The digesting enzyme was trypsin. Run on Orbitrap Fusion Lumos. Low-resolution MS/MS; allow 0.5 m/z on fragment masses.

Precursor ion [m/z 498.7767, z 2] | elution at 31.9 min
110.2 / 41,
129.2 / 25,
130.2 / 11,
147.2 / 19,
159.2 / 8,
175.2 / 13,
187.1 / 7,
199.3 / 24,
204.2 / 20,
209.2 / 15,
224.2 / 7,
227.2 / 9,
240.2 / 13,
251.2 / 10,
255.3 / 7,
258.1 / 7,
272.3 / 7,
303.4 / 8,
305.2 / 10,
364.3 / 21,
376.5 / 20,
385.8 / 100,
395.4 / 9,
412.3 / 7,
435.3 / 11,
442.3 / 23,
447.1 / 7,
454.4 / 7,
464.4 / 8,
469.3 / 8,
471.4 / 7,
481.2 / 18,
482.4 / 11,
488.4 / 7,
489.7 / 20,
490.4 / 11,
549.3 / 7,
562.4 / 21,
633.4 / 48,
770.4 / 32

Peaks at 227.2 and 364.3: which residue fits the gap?
The peaks are 137.1 apart, matching histidine (H) with residue mass 137.1.

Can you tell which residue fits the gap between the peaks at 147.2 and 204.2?
A residue mass of 57.0, that of glycine (G), matches the observed gap of 57.0.

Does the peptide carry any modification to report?
Negative.

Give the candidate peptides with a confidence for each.
ILHAADATGK, 0.99

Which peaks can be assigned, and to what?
{"imm(H)": 110.2, "y1-H2O+": 129.2, "y1+": 147.2, "y2-NH3+": 187.1, "a2+": 199.3, "y2+": 204.2, "b2-H2O+": 209.2, "b2+": 227.2, "y3+": 305.2, "b3+": 364.3, "y8++": 385.8, "b4+": 435.3, "y9++": 442.3, "b5-H2O+": 488.4, "p-H2O++": 489.7, "y6+": 562.4, "y7+": 633.4, "y8+": 770.4}

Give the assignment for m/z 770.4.
The ion at m/z 770.4 is y8+, corresponding to the last 8 residues (HAADATGK), charge 1+.

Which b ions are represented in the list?
b2, b3 and b4.

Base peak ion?
The identity of the m/z 385.8 peak is y8++: the last 8 residues (HAADATGK), charge 2+.